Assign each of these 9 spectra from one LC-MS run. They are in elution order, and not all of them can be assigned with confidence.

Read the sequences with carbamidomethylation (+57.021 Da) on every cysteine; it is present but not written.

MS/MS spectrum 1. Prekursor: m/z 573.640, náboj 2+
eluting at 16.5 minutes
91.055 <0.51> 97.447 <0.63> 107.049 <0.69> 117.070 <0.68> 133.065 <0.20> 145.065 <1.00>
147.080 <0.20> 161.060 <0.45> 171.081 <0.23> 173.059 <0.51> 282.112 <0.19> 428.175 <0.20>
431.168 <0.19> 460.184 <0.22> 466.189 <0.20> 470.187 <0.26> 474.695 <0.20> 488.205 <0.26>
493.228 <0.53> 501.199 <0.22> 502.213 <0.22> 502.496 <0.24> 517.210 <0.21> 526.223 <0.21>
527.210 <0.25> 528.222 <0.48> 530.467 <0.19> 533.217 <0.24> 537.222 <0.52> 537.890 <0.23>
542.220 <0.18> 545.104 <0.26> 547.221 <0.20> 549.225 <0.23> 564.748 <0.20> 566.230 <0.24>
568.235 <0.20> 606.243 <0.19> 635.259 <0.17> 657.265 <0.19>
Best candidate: not identified

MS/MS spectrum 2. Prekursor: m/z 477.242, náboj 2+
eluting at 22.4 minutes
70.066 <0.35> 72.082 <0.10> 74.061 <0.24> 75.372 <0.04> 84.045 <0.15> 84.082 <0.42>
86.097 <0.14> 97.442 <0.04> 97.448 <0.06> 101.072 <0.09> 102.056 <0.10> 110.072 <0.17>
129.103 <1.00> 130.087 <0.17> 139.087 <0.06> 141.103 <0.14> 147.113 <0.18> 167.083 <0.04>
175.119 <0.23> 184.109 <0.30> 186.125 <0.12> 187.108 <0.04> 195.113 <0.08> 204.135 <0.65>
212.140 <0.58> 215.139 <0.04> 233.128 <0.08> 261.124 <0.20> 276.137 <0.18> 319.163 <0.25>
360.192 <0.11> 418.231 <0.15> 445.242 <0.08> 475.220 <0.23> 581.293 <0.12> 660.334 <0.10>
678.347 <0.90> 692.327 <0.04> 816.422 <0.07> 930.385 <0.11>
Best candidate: unassigned

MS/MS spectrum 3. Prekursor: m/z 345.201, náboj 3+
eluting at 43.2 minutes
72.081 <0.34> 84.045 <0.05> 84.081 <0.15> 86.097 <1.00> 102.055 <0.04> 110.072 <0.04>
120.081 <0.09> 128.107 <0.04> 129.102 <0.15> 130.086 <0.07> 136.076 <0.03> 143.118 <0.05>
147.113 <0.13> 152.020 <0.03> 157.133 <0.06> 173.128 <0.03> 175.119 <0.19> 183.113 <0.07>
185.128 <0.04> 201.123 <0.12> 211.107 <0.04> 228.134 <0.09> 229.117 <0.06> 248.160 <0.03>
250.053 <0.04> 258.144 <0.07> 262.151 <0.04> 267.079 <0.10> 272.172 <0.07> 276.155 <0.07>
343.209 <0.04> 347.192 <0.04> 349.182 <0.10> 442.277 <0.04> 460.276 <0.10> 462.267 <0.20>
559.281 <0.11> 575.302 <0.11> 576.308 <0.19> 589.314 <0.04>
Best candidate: NGHLAVVAPR
P(correct): 0.70
Not ruled out: none close
Fragment matches:
72.081  immonium V
86.097  immonium L/I
110.072  immonium H
157.133  int. LA-CO
175.119  y1
185.128  int. LA
272.172  y2
343.209  y3
442.277  y4
460.276  y9²⁺

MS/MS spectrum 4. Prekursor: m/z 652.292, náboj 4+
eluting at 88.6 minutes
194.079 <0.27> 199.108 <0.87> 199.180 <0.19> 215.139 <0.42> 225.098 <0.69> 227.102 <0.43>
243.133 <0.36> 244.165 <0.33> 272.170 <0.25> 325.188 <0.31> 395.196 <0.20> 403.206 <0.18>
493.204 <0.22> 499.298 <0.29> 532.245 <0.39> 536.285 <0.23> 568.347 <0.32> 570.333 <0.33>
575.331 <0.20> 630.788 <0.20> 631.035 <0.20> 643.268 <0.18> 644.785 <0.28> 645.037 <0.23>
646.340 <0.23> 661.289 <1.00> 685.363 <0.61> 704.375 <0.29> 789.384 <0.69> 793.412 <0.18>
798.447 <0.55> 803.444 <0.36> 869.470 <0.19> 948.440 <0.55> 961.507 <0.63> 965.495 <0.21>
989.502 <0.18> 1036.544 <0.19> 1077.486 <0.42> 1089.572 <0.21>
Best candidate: unknown

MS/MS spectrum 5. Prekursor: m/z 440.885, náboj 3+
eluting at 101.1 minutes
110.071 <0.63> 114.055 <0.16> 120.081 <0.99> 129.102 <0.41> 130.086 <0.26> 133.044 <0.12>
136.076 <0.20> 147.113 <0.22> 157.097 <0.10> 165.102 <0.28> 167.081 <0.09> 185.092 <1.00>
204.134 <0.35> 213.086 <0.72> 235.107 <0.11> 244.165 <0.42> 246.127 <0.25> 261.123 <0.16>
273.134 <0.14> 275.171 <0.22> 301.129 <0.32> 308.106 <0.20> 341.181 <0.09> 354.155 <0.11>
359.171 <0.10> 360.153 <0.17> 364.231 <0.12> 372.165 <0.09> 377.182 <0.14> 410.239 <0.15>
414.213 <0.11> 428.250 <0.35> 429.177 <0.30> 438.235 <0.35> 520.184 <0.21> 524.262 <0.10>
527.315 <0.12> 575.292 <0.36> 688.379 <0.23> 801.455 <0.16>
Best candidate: no confident match

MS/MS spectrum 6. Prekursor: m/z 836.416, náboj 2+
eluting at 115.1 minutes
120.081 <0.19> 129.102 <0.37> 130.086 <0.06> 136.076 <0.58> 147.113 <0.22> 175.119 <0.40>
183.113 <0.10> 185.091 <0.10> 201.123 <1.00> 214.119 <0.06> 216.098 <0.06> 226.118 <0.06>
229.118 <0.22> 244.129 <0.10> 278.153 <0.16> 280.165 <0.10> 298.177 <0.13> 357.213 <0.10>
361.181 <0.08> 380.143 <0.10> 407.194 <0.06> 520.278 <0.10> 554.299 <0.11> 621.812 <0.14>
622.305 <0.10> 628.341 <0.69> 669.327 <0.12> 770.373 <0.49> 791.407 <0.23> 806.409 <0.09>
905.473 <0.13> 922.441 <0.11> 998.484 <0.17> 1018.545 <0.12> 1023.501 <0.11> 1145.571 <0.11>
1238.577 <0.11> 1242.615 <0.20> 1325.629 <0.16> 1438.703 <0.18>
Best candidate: not identified

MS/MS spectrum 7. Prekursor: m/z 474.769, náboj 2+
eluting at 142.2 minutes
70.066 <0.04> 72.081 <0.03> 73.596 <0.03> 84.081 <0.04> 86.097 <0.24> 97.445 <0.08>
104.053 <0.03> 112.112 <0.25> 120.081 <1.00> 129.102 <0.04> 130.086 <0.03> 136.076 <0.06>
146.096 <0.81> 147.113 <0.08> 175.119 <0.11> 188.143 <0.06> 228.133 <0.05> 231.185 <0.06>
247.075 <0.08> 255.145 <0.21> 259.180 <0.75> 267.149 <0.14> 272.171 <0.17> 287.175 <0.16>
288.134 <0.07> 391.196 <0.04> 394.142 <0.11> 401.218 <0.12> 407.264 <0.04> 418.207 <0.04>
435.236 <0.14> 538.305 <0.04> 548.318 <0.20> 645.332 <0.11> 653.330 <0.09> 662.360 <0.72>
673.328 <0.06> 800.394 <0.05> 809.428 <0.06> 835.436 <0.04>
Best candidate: no peptide assigned

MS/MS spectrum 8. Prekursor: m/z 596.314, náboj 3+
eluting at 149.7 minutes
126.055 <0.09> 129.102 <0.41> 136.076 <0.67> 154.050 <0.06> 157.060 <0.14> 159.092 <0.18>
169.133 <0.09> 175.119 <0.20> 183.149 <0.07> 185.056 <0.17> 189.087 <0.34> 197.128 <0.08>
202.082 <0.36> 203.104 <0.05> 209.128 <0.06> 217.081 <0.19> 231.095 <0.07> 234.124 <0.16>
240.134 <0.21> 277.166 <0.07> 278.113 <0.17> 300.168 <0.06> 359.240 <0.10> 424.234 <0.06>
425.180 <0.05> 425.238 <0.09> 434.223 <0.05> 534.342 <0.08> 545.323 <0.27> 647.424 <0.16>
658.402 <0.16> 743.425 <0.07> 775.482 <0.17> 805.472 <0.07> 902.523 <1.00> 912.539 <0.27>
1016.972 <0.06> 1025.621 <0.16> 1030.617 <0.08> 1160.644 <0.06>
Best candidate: SETEDSILHQLFIVR
P(correct): 0.98
Not ruled out: none close
PTMs: none; Matched intensity: 23%; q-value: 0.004; Organism: Mus musculus
Fragment matches:
175.119  y1
189.087  a2
217.081  b2
534.342  y4
647.424  y5
775.482  y6
912.539  y7
1025.621  y8

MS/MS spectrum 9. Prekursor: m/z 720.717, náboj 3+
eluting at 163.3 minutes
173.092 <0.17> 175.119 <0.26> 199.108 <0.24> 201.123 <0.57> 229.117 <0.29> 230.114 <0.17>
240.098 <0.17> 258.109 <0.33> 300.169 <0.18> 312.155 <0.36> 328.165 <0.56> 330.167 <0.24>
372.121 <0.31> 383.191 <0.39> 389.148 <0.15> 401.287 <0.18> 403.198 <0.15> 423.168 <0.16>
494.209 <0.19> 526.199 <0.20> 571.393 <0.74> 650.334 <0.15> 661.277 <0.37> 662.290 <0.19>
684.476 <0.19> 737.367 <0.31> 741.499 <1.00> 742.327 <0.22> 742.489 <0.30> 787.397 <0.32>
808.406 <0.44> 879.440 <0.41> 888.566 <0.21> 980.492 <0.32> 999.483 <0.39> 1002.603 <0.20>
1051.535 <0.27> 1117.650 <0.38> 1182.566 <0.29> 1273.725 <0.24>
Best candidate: no confident match

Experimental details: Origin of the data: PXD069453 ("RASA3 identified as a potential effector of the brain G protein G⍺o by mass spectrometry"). The sample material stems from Mus musculus. The study asks whether activated Gαo directly binds effector proteins in the brain. Gαo complexes were immunopurified from mouse brain lysates pretreated with GDP or GTPγS, with control IgG immunoprecipitations as negative controls, in triplicate, and analysed by LC-MS/MS to find proteins enriched with active Gαo. Conditions of this sample: material: whole brain lysate immunoprecipitate; treatment: control IgG IP; extract: gel plug in-gel tryptic digest. The proteins had been digested by trypsin. Mass spectrometer Q Exactive Plus, fragmentation HCD.